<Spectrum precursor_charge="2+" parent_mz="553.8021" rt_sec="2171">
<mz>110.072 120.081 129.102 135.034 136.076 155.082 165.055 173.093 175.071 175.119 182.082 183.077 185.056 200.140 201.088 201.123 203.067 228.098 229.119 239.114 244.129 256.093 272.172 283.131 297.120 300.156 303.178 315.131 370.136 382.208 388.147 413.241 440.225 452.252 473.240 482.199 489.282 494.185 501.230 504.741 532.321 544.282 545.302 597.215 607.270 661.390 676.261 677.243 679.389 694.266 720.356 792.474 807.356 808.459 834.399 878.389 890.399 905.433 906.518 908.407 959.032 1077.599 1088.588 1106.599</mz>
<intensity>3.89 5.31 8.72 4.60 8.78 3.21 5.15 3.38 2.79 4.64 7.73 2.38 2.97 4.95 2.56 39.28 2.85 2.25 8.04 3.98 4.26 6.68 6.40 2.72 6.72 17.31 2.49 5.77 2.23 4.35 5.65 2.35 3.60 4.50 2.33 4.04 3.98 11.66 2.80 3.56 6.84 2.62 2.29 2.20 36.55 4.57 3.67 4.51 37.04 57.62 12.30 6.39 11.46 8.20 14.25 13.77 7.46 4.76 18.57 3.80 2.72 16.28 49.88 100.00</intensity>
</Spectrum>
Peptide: EANIFTKQR
Est. probability: 99%
Modifications: none
Backbone bonds with an ion: 7 of 8
Protein: Serine/threonine-protein kinase RIO2 (RIOK2, Q9BVS4)
Residues: 525-533
Species: Homo sapiens
Order taken from the database: T6-K7
Assignments: y1 = 175.119; y2 = 303.178; y4 = 532.321; y5 = 679.389; y6 = 792.474; y7 = 906.518; y8 2+ = 489.282; b2 = 201.088; b3 = 315.131; b2-H2O = 183.077; b3-H2O = 297.120; a2 = 173.093; prec = 1106.599; F immonium = 120.081

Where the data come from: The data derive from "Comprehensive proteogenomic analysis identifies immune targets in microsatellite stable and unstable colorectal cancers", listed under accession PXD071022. Organism of origin: Homo sapiens. Experimental condition: material: primary tumor tissue (colon); clinical group: colorectal adenocarcinoma; extract: HLA class I peptides (W6/32 immunoprecipitation). These are peptides measured without any protease digest. Acquisition was done on Orbitrap Ascend.